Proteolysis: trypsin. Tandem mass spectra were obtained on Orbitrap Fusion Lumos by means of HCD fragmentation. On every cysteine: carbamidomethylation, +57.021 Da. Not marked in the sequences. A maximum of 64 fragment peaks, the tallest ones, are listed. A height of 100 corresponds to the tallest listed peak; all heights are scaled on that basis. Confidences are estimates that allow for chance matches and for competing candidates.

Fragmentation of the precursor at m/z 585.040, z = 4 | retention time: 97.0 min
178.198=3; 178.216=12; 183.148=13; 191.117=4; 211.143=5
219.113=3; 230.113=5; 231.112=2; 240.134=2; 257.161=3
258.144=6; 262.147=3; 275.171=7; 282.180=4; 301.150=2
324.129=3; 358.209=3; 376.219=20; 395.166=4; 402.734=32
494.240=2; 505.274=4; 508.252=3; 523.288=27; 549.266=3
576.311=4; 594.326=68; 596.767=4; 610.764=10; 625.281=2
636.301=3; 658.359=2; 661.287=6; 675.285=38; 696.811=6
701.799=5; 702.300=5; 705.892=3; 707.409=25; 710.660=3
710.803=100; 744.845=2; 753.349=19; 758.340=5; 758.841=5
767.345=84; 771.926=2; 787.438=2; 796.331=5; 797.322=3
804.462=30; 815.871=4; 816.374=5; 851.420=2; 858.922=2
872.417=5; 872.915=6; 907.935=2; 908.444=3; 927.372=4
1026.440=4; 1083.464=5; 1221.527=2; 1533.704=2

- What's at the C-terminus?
  Residue: lysine (K).

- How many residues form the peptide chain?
  Residue count: 21.

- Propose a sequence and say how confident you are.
  1) KGDTFSCMVGHEALPLAFTQK (0.99)

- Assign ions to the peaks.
  183.15 -> internal LP-CO, 191.12 -> internal AF-CO, 211.14 -> internal LP, 219.11 -> internal AF, 230.11 -> internal TQ, 257.16 -> y2-H2O, 258.14 -> y2-NH3, 262.15 -> y4++, 275.17 -> y2, 282.18 -> internal ALP, 301.15 -> b3, 324.13 -> internal GHE, 358.21 -> y3-H2O, 376.22 -> y3, 395.17 -> internal GHEA, 402.73 -> y7++, 505.27 -> y4-H2O, 523.29 -> y4, 549.27 -> b5, 576.31 -> y5-H2O, 594.33 -> y5, 610.76 -> b11++, 636.30 -> b6, 658.36 -> internal PLAFTQ, 675.29 -> b12++, 701.80 -> b13-H2O++, 702.30 -> b13-H2O++ M+1, 705.89 -> y13++, 707.41 -> y6, 710.80 -> b13++, 758.34 -> b14-H2O++, 758.84 -> b14-H2O++ M+1, 767.35 -> b14++, 787.44 -> y7-NH3, 796.33 -> b7, 804.46 -> y7, 815.87 -> b15++, 816.37 -> b15++ M+1, 851.42 -> y15++, 872.42 -> b16++, 872.92 -> b16++ M+1, 907.94 -> b17++, 908.44 -> b17++ M+1, 927.37 -> b8, 1026.44 -> b9, 1083.46 -> b10

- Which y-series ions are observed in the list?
  y2, y3, y4, y5, y6, y7, y13 and y15.

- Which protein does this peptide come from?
  Ig-like domain-containing protein (H9H2V9), residues 307 to 327; it is shared, with other genes numbering 1.

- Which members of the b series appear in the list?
  b3, b5, b6, b7, b8, b9, b10, b11, b12, b13, b14, b15, b16 and b17.

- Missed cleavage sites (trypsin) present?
  Number missed: 1, directly after K1.